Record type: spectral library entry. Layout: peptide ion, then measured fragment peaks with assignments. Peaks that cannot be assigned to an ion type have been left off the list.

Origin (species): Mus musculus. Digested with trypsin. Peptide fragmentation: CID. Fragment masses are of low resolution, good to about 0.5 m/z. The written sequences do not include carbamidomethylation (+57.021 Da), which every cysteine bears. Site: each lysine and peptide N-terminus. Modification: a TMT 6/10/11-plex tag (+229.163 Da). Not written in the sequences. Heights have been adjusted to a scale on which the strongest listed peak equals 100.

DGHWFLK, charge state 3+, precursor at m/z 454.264
159.10 23 Imm-W
345.11 6 b1
363.29 100 b4^2+
376.23 52 y1
377.23 8 y1 M+1
402.23 4 b2
411.84 22 y4^2+
436.76 99 b5^2+
448.26 22 p-18^3+
489.26 83 y2
490.26 20 y2 M+1
493.34 27 b6^2+
508.81 9 y6^2+
539.10 86 b3
540.14 16 b3 M+1
636.28 58 y3
637.27 14 y3 M+1
822.28 3 y4
823.19 1 y4 M+1
P(correct): 0.99